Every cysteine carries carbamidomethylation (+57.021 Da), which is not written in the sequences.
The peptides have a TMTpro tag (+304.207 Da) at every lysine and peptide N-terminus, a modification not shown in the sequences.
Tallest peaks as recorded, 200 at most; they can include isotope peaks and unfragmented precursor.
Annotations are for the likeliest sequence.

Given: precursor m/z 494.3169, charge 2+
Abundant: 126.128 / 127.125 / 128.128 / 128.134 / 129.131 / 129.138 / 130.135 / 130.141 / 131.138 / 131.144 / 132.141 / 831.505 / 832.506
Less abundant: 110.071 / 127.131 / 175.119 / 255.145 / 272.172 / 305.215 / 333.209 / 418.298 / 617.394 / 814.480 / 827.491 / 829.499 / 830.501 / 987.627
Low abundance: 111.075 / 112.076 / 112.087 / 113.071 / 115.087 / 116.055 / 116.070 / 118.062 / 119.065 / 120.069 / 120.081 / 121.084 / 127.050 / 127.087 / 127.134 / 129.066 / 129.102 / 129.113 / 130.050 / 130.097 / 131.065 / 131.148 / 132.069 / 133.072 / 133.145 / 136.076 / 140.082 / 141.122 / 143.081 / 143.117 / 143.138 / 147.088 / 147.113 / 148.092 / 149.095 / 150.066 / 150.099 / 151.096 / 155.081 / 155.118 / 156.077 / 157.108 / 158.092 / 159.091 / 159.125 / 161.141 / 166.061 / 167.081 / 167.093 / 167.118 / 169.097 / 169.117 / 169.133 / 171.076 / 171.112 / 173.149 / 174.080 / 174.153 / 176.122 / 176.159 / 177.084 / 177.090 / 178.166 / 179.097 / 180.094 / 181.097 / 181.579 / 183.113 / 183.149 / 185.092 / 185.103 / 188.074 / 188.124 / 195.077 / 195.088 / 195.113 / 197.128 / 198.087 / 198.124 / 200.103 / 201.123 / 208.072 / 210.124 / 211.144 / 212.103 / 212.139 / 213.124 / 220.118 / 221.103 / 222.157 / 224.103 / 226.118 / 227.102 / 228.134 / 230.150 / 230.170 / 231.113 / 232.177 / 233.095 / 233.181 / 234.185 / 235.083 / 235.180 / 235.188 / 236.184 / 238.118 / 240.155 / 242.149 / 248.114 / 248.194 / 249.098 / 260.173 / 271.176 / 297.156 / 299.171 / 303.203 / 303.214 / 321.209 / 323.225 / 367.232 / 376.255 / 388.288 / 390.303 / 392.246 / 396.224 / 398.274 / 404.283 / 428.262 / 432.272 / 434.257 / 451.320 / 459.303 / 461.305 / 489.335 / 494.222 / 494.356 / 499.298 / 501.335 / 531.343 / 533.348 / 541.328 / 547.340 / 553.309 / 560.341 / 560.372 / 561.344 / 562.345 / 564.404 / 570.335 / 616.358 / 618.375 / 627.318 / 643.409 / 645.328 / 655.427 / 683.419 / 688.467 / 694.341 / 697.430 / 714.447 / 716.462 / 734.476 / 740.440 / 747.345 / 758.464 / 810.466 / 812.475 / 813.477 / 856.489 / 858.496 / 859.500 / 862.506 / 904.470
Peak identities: y1 (175.119) | y2 (272.172) | y4 (428.262) | y5 (499.298) | y6 (570.335) | b1 (418.298) | b2 (489.335) | b3 (560.372) | b4 (617.394) | b5 (716.462) | y1-18 (157.108) | y1-17 (158.092) | y2-17 (255.145) | y6-17 (553.309) | a1 (390.303) | a5 (688.467) | precursor (987.627) | int. AAG (200.103) | int. AGV (228.134) | int. AAGV (299.171) | imm R-17 (112.087) | imm R (129.113) | cleaved tag (305.215) | reporter (126.128) | reporter (127.125) | reporter (127.131) | reporter (127.134) | reporter (128.128) | reporter (128.134) | reporter (129.131) | reporter (129.138) | reporter (130.135) | reporter (130.141) | reporter (131.138) | reporter (131.144) | reporter (131.148) | reporter (132.141) | reporter (133.145) | y1 isotope (176.122)
Sequence: LAAGVPR
Assignment confidence: 0.99
PTMs: only the fixed ones
Formula: C38[13C]7H79N11[15N]2O11
Intensity explained: 64%
Protein match: Transforming growth factor beta receptor type 3 (Tgfbr3, O88393)
Protein positions: 121-127
Precursor neutral mass: 986.619 Da
Order not fixed by the main ion series: none

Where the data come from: The biological material was derived from Mus musculus. The sample: material: chondrocytes; extract: total protein (unenriched); fraction: 08. Digestion protease: trypsin. MS used: Orbitrap Fusion Lumos.